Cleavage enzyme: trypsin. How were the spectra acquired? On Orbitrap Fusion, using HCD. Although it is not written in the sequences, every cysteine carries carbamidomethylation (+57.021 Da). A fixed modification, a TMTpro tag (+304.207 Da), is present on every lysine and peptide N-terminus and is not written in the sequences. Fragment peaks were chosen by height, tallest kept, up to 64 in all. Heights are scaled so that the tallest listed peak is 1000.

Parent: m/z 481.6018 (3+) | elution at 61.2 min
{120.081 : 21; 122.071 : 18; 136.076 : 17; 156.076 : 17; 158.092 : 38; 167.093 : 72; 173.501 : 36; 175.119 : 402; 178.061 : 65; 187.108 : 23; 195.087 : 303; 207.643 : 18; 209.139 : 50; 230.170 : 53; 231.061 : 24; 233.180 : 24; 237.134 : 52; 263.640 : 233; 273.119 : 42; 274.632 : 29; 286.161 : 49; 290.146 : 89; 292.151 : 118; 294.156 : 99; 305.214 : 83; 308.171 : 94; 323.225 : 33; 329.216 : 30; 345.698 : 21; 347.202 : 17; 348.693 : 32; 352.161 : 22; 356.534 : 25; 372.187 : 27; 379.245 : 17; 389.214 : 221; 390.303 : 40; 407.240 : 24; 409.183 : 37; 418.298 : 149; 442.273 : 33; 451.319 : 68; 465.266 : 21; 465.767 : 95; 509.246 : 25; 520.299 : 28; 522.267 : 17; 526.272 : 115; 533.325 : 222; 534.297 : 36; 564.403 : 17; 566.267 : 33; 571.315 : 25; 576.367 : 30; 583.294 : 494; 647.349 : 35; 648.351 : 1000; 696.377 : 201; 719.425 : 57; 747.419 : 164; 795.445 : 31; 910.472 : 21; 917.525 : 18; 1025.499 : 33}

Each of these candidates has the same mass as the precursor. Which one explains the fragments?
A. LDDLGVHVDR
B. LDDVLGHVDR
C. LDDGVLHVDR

LDDVLGHVDR, option B. b and y ions matched in the spectrum: 12 for A, 17 for B and 12 for C.

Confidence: near certain, 99%
Fragment matches: y1-NH3 at 158.092, internal GH-CO at 167.093, y1 at 175.119, internal GH at 195.087, internal HV-CO at 209.139, internal DD at 231.061, internal HV at 237.134, y4++ at 263.640, y2-NH3 at 273.119, y2 at 290.146, y5++ at 292.151, internal GHV at 294.156, cleaved tag at 305.214, internal LGH at 308.171, y6++ at 348.693, internal HVD at 352.161, y3-NH3 at 372.187, y3 at 389.214, a1 at 390.303, internal VLGH at 407.240, internal GHVD at 409.183, b1 at 418.298, y4-NH3 at 509.246, y4 at 526.272, b2 at 533.325, y5-NH3 at 566.267, y5 at 583.294, b3 at 648.351, y6 at 696.377, a4 at 719.425, b4 at 747.419, y7 at 795.445, y8 at 910.472, b6 at 917.525, y9 at 1025.499